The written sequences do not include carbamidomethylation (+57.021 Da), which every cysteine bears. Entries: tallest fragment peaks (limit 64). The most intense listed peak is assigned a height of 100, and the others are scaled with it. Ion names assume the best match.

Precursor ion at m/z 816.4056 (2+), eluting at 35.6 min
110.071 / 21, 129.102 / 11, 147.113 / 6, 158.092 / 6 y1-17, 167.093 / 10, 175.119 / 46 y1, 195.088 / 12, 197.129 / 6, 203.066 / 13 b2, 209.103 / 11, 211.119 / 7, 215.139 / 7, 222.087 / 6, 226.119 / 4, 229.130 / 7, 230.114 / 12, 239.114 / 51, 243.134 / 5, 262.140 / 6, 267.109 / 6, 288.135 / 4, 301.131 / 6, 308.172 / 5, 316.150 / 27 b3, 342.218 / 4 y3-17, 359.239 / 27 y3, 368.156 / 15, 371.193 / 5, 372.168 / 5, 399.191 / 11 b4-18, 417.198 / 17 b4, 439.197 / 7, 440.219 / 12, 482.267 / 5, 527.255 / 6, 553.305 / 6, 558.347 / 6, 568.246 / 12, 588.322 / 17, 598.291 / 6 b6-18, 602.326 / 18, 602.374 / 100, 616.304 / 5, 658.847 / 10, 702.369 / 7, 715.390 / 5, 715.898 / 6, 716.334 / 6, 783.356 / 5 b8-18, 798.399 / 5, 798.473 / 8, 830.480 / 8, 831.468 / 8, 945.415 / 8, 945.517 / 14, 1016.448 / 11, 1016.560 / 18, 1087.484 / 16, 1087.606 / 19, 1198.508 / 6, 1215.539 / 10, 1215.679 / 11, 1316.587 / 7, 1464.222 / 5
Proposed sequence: SDLTQAANKN[Deamidated]NDALR, speculative; else SDLTQAAN[Deamidated]KNNDALR, speculative; else SDLTQAANKNN[Deamidated]DALR, speculative
Same sequence; the site is what is uncertain.
Protein: Desmin (DES, P17661) | Species: Homo sapiens | Neutral mass: 1630.797 Da

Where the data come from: Sample: Homo sapiens. Sample details: clinical group: histologically normal; time: adult; material: colon; extract: SDS-PAGE gel protein fractionation; method: gel fractionation, LTQ Orbitrap Elite; fraction: 14. Fragmentation used: HCD.